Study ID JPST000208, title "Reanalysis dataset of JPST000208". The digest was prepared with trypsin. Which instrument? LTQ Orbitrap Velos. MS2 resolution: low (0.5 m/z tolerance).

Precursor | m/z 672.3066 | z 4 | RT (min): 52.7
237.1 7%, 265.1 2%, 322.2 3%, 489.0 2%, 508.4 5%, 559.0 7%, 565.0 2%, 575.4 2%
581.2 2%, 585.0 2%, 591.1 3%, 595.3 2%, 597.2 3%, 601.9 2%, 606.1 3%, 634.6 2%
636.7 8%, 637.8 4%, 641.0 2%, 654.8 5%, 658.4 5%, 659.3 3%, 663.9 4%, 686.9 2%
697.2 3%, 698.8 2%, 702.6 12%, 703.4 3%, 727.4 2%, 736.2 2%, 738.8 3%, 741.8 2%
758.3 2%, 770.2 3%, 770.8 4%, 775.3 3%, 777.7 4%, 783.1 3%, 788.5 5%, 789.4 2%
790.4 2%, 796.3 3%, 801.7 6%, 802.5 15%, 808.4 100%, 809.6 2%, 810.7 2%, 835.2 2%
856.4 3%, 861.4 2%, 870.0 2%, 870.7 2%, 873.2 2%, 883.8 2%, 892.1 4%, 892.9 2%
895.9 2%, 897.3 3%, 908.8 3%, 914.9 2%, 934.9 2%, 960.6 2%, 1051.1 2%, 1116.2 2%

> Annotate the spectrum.
y2 +FR (322.2) | y5 +SGE (595.3) | y6 +Y (758.3) | y14²⁺ (892.1) | y16³⁺ +WH (702.6) | y19³⁺ +NSD (808.4) | b2 +TY (265.1) | b5 +NSD (581.2) | a2 (237.1) | y19-H2O³⁺ or y19-NH3³⁺ (802.5)

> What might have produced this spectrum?
TYNSDWHLVNYKYEDYSGEFR
How sure: high, 99%

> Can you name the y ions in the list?
y2, y5, y6, y14, y16 and y19.

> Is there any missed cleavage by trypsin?
1, located after K12.

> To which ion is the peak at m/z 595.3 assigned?
The ion observed at m/z 595.3 is y5. It represents the last 5 residues (SGEFR), charge 1+.